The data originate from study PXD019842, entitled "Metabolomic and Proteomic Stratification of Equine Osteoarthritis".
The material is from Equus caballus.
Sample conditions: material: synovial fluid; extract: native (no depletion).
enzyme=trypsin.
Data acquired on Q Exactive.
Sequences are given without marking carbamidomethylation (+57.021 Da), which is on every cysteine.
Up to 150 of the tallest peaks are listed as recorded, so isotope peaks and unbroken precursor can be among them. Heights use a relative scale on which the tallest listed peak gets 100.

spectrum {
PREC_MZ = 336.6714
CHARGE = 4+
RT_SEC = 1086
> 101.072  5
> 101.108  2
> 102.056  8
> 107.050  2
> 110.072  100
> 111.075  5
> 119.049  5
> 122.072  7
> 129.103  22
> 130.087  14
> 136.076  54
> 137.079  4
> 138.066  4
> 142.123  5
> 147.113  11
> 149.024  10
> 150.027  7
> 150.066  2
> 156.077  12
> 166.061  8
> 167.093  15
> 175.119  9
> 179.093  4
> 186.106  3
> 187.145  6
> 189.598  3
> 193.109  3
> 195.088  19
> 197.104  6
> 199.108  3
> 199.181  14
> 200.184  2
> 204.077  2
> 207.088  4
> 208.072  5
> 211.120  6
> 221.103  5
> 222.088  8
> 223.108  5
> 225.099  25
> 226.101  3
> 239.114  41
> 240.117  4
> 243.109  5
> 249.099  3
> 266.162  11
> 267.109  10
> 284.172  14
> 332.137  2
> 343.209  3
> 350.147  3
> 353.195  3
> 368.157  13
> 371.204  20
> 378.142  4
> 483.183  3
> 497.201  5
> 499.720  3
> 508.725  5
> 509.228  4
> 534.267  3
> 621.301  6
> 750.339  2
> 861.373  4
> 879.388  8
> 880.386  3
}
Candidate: LITHEESYSHK
Assignment confidence: 0.99
Competing matches: none found
PTMs: none | Calculated mass: 1342.6517 Da | Intensity explained: 74% | Cleavages seen: 8 of 10 | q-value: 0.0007 | Protein match: Complement factor H (CFH, F7E3H8) | Location: 766-776 | Precursor neutral mass: 1342.656 Da | Residues whose order the peaks leave open: L1-T3
Fragment ions: 101.108 Imm-K, 102.056 Imm-E, 110.072 Imm-H, 111.075 Imm-H isotope, 129.103 y1-18, 130.087 y1-17, 136.076 Imm-Y, 137.079 Imm-Y isotope, 147.113 y1, 186.106 y3(2+), 197.104 internal SH-28, 199.181 a2, 200.184 a2 isotope, 207.088 internal SH-18, 211.120 internal TH-28, 221.103 internal TH-18, 225.099 internal SH, 226.101 internal SH isotope, 239.114 internal TH, 240.117 internal TH isotope, 249.099 internal HE-18, 266.162 y2-18, 267.109 internal HE, 284.172 y2, 350.147 internal THE-18, 353.195 y3-18, 368.157 internal THE, 371.204 y3, 483.183 internal HEES, 497.201 internal THEE, 499.720 y8-18(2+), 508.725 y8(2+), 509.228 y8(2+) isotope, 534.267 y4, 621.301 y5, 750.339 y6, 861.373 y7-18, 879.388 y7, 880.386 y7 isotope